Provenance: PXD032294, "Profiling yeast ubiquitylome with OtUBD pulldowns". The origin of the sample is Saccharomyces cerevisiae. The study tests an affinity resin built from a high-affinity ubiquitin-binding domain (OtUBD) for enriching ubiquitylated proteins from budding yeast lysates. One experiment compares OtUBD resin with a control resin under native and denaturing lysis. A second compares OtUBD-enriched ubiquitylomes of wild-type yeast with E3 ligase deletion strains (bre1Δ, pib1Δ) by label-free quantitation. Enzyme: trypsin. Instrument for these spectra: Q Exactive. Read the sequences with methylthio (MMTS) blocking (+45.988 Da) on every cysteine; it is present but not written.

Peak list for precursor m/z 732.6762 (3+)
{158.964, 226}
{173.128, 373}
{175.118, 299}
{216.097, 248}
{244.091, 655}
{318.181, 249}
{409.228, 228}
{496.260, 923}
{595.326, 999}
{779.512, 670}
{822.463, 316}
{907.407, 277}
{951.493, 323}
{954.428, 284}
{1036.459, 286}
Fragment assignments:
  175.118 y1 +R
  409.228 y3 +PH
  496.260 y4 +S
  595.326 y5 +V
  951.493 y8 +ENI
  244.091 b2 +NE
  216.097 a2
Call: NESQDQSVEEVENIVSPHR
Estimated confidence: 90%
Could also be: n/a
Elemental formula: C89H142N28O37; Calculated monoisotopic mass: 2195.0091 Da; Precursor mass error: -1.0 ppm; Intensity explained: 58%; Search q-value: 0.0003; Organism: Saccharomyces cerevisiae; Precursor neutral mass: 2195.007 Da; Stretches of unproven order: N1-E2, S3-V11, E12-I14, P17-H18